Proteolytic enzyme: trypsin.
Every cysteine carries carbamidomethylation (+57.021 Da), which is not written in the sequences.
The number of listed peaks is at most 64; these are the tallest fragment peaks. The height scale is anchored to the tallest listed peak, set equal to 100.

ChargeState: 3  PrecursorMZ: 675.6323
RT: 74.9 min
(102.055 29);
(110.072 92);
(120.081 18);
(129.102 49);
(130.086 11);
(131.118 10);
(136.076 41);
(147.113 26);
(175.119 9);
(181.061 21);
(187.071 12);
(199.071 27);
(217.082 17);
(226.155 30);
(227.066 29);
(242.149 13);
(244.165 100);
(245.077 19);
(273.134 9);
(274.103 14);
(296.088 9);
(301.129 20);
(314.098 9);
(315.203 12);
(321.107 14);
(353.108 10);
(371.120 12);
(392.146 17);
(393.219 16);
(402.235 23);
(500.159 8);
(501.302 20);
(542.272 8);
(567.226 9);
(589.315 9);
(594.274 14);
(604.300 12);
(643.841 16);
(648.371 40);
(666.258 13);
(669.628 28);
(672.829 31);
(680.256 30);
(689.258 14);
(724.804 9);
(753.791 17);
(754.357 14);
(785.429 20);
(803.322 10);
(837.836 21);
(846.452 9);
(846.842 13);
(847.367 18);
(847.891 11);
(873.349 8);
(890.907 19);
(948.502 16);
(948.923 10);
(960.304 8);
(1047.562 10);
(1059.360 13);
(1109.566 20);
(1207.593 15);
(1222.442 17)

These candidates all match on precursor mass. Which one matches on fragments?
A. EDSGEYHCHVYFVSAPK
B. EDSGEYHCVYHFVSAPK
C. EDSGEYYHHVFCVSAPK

Candidate B. Matched fragment ions of the b and y series: 14 for A, 17 for B and 9 for C.

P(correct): 99%
Annotated peaks: 102.055 (a(1)), 110.072 (Imm-H), 120.081 (Imm-F), 129.102 (y(1)-H2O), 130.086 (y(1)-NH3), 136.076 (Imm-Y), 147.113 (y(1)), 187.071 (internal GE), 217.082 (a(2)), 226.155 (y(2)-H2O), 227.066 (b(2)-H2O), 242.149 (y(5)-H2O++), 244.165 (y(2)), 245.077 (b(2)), 273.134 (internal YH-CO), 274.103 (internal SGE), 301.129 (internal YH), 314.098 (b(3)-H2O), 315.203 (y(3)), 371.120 (b(4)-H2O), 393.219 (y(7)++), 402.235 (y(4)), 500.159 (b(5)-H2O), 501.302 (y(5)), 594.274 (y(15)+++), 604.300 (y(10)++), 648.371 (y(6)), 669.628 (p-H2O+++), 672.829 (y(11)++), 680.256 (b(11)-H2O++), 689.258 (b(11)++), 753.791 (b(12)-H2O++), 754.357 (y(12)++), 785.429 (y(7)), 803.322 (b(13)-H2O++), 846.842 (b(14)-H2O++), 890.907 (y(15)++), 948.502 (y(8)), 1047.562 (y(9)), 1207.593 (y(10)), 1222.442 (b(10)-H2O)